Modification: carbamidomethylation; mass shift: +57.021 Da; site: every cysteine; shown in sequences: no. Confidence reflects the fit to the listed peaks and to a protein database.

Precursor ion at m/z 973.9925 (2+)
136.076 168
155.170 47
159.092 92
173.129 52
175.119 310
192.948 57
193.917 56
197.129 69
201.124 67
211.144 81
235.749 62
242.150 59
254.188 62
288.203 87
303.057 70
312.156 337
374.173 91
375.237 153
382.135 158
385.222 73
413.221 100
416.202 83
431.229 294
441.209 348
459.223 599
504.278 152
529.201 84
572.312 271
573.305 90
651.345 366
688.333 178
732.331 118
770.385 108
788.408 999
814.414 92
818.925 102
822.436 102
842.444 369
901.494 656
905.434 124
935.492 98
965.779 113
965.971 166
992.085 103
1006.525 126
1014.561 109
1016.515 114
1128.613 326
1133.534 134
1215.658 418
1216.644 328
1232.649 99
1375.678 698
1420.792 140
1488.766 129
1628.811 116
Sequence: (-17.03)-QVTFLCSNIIHFESLR
Match confidence: almost certain, 99%
Other candidates: none in contention
Modifications: cyclisation to pyroglutamate on the N-terminus
Matched intensity: 64%
Cleavages seen: 13 of 15
Protein match: Serine/threonine-protein kinase SMG1 (SMG1, Q96Q15)
Organism: Homo sapiens
Precursor neutral mass: 1945.970 Da
Residues whose order the peaks leave open: Q1-T3
Ion assignments:
175.119 → y1 +R
288.203 → y2 +L
375.237 → y3 +S
504.278 → y4 +E
651.345 → y5 +F
788.408 → y6 +H
901.494 → y7 +I
1014.561 → y8 +I
1128.613 → y9 +N
1215.658 → y10 +S
1375.678 → y11 +C
688.333 → y11^2+
1488.766 → y12 +L
312.156 → b3 +(-17.03)-QVT
459.223 → b4 +F
572.312 → b5 +L
732.331 → b6 +C
770.385 → y6-18
441.209 → b4-18
431.229 → a4
173.129 → internal VT-28
201.124 → internal VT

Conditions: The sample is from Homo sapiens. Sample conditions: run type: fraction series; strain: Hep3B; material: cells; health: hepatocellular carcinoma; method: Q Exactive, data-dependent LC-MS/MS; fraction: fraction 17. The experiment used HCD for fragmentation.